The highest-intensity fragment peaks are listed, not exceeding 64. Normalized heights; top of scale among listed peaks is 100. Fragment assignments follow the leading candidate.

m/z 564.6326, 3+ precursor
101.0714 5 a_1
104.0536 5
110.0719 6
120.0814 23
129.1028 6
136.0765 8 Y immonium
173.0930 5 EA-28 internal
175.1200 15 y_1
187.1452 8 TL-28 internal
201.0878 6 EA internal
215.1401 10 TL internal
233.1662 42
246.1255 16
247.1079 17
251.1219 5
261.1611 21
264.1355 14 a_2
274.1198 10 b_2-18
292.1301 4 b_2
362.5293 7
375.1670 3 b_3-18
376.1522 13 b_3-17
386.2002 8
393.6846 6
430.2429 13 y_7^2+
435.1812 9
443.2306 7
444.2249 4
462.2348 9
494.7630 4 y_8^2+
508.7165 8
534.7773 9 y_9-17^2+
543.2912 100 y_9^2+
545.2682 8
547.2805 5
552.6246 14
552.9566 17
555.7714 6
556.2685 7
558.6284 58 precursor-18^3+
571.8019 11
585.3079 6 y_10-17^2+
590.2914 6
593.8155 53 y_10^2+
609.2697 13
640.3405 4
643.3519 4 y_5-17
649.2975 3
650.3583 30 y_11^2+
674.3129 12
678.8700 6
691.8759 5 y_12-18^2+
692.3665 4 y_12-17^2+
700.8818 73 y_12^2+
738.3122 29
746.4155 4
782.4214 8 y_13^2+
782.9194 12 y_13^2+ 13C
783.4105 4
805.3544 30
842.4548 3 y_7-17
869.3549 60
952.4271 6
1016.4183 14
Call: QYTLTPEAQESLRR
Certainty: 0.99
Modifications: none
Molecular formula: C72H118N22O25
Calculated mass: 1690.8638 Da
Error: +7.2 ppm
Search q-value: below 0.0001
Precursor neutral mass: 1690.876 Da
Likely interfering peptide: LFMEM[Oxidation]SAER (2+, m/z 565.26): b_2 261.1611, y_4 462.2348, y_5 609.2697, y_6 738.3122, y_7 869.3549, y_8 1016.4183

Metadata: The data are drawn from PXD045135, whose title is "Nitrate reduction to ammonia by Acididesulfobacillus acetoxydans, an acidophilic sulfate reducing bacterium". Sample species: Acididesulfobacillus acetoxydans. Cleaved with trypsin. Mass spectrometer: Orbitrap Exploris 480. Fragmentation method: HCD.